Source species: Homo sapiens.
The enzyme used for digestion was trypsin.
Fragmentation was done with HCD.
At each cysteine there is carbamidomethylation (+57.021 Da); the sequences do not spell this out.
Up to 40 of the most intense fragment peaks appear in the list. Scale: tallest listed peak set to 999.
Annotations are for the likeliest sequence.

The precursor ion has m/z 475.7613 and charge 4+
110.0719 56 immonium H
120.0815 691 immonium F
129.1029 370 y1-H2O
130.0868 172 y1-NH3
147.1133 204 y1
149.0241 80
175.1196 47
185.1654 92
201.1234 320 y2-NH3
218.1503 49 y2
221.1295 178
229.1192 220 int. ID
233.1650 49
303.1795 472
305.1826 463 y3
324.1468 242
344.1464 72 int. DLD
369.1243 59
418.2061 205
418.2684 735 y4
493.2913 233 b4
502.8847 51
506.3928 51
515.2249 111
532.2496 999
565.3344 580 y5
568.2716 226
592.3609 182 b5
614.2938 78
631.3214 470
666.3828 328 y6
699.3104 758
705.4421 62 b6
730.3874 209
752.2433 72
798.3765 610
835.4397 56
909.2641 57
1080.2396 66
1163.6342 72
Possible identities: {"KNLHVIDLDDATFLSAK": "confident, 99%"}
Molecular formula: C85H138N22O27
Mass error: +3.1 ppm
Explained intensity: 47%
From protein: ARL14 effector protein (ARL14EP, Q8N8R7)
Position in protein: 88-104
Protein's organism: Homo sapiens
Precursor neutral mass: 1899.016 Da
Order not shown by the fragments: K1-H4, D7-A11